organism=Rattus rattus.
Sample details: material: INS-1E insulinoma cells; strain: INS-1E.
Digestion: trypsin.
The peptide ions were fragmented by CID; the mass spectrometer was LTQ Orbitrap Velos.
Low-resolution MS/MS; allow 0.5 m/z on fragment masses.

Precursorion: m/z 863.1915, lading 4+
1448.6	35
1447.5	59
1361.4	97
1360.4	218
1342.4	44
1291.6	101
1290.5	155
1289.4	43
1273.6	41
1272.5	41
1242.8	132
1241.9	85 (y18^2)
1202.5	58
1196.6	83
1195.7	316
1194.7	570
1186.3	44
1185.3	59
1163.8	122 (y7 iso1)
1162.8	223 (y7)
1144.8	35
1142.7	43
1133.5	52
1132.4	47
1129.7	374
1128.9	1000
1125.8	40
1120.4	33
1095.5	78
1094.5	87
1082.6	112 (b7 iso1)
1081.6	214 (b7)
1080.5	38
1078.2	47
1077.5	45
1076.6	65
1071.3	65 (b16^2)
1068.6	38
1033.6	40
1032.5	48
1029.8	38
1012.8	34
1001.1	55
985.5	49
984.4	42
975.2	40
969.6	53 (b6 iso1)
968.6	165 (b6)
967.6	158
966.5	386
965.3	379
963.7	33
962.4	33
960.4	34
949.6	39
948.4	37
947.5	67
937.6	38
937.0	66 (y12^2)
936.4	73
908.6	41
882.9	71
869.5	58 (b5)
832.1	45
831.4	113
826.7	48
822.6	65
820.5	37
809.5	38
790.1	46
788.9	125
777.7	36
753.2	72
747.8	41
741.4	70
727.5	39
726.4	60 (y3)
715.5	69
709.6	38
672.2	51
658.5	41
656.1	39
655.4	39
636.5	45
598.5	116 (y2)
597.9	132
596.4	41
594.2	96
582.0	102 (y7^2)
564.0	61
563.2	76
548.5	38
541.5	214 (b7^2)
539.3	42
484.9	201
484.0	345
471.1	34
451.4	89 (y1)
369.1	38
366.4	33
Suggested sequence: [iTRAQ8plex]-SSEM[Oxidation]NVLVPQGDDYREFPIPEQFK[iTRAQ8plex]
Certainty: 0.90
Competing matches: none close
Elemental formula: C140[13C]14H237N37[15N]2O48S | Calculated monoisotopic mass: 3448.7434 Da | Error: -1.9 ppm | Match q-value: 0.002 | From protein: Adenylyl cyclase-associated protein 2 (Cap2, P52481) | Location: 437-460 | Neutral mass: 3448.737 Da | Order not shown by the fragments: S1-N5, V8-D12, D13-E16, P18-E21